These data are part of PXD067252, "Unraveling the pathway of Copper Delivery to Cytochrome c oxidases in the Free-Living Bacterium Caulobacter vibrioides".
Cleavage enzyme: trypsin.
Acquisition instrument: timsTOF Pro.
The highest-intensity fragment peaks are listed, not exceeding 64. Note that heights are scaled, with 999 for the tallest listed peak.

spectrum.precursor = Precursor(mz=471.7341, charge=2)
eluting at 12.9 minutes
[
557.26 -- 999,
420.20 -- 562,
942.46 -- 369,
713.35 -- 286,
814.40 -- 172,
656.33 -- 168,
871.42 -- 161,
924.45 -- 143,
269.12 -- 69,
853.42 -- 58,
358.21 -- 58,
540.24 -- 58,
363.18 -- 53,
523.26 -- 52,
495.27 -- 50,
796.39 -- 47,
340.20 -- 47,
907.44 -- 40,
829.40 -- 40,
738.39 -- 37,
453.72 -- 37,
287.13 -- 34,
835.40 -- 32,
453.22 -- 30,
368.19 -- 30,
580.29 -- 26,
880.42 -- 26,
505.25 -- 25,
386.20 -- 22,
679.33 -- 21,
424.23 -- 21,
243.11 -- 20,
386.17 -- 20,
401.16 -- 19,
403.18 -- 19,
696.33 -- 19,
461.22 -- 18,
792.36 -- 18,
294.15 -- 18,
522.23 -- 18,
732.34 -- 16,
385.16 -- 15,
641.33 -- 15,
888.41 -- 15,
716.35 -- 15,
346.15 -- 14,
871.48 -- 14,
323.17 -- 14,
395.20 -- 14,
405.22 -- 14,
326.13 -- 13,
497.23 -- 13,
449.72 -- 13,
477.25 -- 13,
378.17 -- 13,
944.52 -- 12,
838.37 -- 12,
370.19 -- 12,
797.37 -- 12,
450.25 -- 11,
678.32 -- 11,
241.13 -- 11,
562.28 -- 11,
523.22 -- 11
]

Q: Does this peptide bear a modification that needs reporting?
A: Negative.

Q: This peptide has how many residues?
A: 10 residues long.

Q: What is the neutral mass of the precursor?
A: Computed: 941.454 Da. Method: (m/z − 1.00728) × 2.

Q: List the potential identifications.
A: AGTGVHGMGR (99%)

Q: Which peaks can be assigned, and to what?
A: 269.12 (b4-H2O) | 287.13 (b4) | 294.15 (int. GVH) | 326.13 (int. HGM) | 346.15 (y3-NH3) | 358.21 (a5) | 363.18 (y3) | 368.19 (b5-H2O) | 386.20 (b5) | 395.20 (int. TGVH) | 403.18 (y4-NH3) | 420.20 (y4) | 495.27 (a6) | 505.25 (b6-H2O) | 523.26 (b6) | 540.24 (y5-NH3) | 557.26 (y5) | 562.28 (b7-H2O) | 580.29 (b7) | 656.33 (y6) | 696.33 (y7-NH3) | 713.35 (y7) | 796.39 (y8-H2O) | 797.37 (y8-NH3) | 814.40 (y8) | 853.42 (y9-H2O) | 871.42 (y9) | 942.46 (parent)

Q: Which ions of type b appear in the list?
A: b4, b5, b6 and b7.